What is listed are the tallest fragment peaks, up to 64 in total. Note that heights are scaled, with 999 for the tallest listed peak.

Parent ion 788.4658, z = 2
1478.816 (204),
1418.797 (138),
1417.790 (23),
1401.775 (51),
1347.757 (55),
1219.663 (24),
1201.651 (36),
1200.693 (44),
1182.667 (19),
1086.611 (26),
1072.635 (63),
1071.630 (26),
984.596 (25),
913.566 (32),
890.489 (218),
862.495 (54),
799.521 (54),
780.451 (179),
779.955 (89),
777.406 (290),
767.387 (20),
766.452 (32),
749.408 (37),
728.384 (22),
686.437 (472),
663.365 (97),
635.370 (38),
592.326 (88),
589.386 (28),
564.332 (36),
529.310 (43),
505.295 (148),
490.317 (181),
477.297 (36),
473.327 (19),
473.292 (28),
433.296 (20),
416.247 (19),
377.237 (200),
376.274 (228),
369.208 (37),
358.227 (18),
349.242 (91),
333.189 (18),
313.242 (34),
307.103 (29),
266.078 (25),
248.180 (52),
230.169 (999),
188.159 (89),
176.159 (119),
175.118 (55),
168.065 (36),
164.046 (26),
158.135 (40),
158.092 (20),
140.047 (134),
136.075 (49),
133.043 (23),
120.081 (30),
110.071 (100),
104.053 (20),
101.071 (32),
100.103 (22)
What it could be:
- [+229.1629]-FQSANLPVNK[+229.1629] [0.99]
Modifications: a TMT 6/10/11-plex tag on the N-terminus and a TMT 6/10/11-plex tag on K10
Elemental formula: C66[13C]8H120N16[15N]2O19
Calculated mass: 1574.9186 Da
Precursor error: -1.0 ppm
Explained intensity: 65%
Cleavages seen: 9 of 9
Protein's organism: Nematostella vectensis
Residues whose order the peaks leave open: none
Fragment annotation: 376.274 = y1; 490.317 = y2; 589.386 = y3; 686.437 = y4; 799.521 = y5; 913.566 = y6; 984.596 = y7; 1071.630 = y8; 377.237 = b1; 505.295 = b2; 592.326 = b3; 663.365 = b4; 777.406 = b5; 890.489 = b6; 1086.611 = b8; 473.292 = y2-NH3; 349.242 = a1; 477.297 = a2; 564.332 = a3; 635.370 = a4; 749.408 = a5; 862.495 = a6; 779.955 = p-NH3^2; 101.071 = Q immonium; 120.081 = F immonium; 230.169 = tag ion

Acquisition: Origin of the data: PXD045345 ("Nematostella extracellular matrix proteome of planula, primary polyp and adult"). The sample was obtained from Nematostella vectensis. Peptides were produced with trypsin as the protease. The mass spectrometer used for acquisition was Q Exactive.